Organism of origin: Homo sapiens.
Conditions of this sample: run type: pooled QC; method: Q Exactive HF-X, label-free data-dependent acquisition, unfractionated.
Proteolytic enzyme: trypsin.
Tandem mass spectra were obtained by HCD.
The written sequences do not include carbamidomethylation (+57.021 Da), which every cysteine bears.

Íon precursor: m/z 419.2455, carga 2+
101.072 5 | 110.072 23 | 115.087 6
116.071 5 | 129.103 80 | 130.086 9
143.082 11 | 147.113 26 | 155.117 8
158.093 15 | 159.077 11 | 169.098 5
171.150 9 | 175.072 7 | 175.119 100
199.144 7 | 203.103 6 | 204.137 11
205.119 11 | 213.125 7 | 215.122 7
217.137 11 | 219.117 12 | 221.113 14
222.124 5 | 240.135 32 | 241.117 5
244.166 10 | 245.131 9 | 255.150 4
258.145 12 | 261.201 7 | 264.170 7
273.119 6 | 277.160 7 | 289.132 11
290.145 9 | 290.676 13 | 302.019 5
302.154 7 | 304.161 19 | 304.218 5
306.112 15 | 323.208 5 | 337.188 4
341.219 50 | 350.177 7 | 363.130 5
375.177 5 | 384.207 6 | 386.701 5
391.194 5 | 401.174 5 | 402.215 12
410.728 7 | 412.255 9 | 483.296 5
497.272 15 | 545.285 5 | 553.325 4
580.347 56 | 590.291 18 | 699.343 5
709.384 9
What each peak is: y1+ 147.113; y2+ 244.166; y3+ 341.219; y4+ 412.255; y5+ 483.296; y6+ 580.347; y6++ 290.676; y7+ 709.384; b2+ 258.145; b5+ 497.272; y1-H2O+ 129.103; y1-NH3+ 130.086; y3-H2O+ 323.208; b2-H2O+ 240.135; b2-NH3+ 241.117; b3-H2O+ 337.188
First choice: KEPAAPPK
Confidence in the match: high, 99%
Modifications: none
Calculated mass: 836.4756 Da
Precursor mass error: +1.0 ppm
Matched intensity: 41%
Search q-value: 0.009
Taxon: Homo sapiens
Residues the ladder does not order: none